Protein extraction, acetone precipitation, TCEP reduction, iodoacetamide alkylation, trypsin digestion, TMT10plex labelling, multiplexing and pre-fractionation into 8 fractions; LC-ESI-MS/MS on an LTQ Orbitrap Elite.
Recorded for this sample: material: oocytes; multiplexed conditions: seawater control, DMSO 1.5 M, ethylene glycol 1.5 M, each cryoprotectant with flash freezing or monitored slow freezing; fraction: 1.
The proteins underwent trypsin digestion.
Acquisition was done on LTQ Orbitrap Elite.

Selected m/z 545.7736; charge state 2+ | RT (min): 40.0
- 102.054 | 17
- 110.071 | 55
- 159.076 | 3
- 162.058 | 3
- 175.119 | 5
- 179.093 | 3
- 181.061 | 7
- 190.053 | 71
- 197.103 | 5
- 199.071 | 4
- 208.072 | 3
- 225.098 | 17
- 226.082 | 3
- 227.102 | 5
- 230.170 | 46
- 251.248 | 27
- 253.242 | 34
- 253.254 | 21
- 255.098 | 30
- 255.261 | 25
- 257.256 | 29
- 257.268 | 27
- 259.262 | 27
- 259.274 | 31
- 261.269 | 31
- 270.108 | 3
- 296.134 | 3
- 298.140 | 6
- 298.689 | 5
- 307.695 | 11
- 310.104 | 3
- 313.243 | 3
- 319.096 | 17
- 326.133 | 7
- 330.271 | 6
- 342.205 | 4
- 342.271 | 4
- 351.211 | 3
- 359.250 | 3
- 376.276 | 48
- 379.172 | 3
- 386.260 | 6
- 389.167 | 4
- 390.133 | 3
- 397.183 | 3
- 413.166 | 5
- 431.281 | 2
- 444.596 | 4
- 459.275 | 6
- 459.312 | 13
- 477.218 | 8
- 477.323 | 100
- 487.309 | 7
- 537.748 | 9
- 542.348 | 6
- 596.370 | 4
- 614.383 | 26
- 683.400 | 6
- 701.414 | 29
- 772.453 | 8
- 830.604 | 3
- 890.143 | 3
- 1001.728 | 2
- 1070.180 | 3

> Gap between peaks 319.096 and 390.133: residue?
They sit 71.037 apart, and that matches alanine (A) (residue mass 71.037).

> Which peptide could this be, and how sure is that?
[Acetyl]-M[Oxidation]EASHTK[TMT6plex]
Confidence: confident

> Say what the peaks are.
m/z 102.054: immonium E
m/z 110.071: immonium H
m/z 159.076: internal-AS
m/z 162.058: a(1)
m/z 190.053: b(1)
m/z 197.103: internal-SH-CO
m/z 225.098: internal-SH
m/z 230.170: whole tag
m/z 255.098: b(2)-CH4SO
m/z 296.134: internal-ASH
m/z 319.096: b(2)
m/z 326.133: b(3)-CH4SO
m/z 342.205: y(4)-H2O^2
m/z 351.211: y(4)^2
m/z 359.250: y(1)-NH3
m/z 376.276: y(1)
m/z 390.133: b(3)
m/z 397.183: internal-ASHT
m/z 413.166: b(4)-CH4SO
m/z 459.312: y(2)-H2O
m/z 477.323: y(2)
m/z 596.370: y(3)-H2O
m/z 614.383: y(3)
m/z 683.400: y(4)-H2O
m/z 701.414: y(4)
m/z 772.453: y(5)